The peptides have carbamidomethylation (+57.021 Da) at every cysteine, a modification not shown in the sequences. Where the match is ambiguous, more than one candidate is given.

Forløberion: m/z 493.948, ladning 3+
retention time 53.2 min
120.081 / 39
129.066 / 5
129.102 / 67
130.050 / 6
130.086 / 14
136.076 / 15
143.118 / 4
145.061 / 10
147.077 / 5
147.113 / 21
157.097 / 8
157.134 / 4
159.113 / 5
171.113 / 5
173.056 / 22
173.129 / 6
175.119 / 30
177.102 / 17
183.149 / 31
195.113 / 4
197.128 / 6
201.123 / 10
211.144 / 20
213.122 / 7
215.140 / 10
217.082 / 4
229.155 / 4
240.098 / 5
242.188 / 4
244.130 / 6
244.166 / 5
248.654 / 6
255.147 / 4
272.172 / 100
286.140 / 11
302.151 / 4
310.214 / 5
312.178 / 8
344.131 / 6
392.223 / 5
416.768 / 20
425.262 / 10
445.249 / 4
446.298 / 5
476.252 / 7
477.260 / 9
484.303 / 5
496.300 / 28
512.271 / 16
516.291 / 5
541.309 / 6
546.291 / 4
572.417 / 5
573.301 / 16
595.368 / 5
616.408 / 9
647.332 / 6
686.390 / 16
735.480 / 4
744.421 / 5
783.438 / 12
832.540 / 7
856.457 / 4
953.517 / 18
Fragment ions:
m/z 175.12: y1
m/z 312.18: y2
m/z 425.26: y3
m/z 496.30: y4
m/z 248.65: y4++
m/z 595.37: y5
m/z 856.46: y8
m/z 953.52: y9
m/z 477.26: y9++
m/z 541.31: y10++
m/z 173.06: b1
m/z 286.14: b2
m/z 145.06: a1
Top hit: [Carbamyl]-ELLKPSSSVALHR
Assignment confidence: very likely, 85%
Modifications: carbamylation on the N-terminus
Monoisotopic mass: 1478.8205 Da
Share of listed intensity explained: 22%
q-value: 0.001
Order not fixed by the main ion series: none

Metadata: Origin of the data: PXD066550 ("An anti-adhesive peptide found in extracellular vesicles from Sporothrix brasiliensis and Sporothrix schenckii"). Species sampled: Sporothrix sp. Cleavage enzyme: trypsin. Fragment spectra were generated by HCD and measured on Orbitrap Exploris 480.